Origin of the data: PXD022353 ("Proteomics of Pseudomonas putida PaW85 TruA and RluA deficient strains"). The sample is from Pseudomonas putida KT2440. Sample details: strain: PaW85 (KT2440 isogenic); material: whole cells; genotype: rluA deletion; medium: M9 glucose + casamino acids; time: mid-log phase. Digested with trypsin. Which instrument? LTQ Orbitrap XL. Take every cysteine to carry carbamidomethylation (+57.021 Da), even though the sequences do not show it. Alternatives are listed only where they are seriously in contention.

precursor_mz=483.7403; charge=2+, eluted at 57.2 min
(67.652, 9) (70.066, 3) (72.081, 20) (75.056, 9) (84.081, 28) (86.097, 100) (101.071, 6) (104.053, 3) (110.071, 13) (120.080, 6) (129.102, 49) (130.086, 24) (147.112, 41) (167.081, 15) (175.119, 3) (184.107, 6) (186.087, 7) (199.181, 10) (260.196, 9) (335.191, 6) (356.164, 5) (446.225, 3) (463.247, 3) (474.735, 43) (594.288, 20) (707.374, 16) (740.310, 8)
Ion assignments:
* 84.081 = K-NH3 immonium
* 86.097 = L/I immonium
* 101.071 = a1
* 104.053 = M immonium
* 129.102 = y1-H2O
* 130.086 = y1-NH3
* 147.112 = y1
* 335.191 = y3
* 356.164 = b3-NH3
* 446.225 = y4-NH3
* 463.247 = y4
* 474.735 = prec-H2O²⁺
* 594.288 = y5
* 707.374 = y6
Sequence: QMLMQTSK
Match probability: 99%
Close rivals: n/a
PTMs: none; Chemical formula: C39H71N11O13S2; Theoretical neutral mass: 965.4674 Da; Mass error: -1.4 ppm; Bonds covered: 5 of 7; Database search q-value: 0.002; Source protein: Transcriptional regulator, AraC family (PP_4482, Q88EI1); Residues: 267-274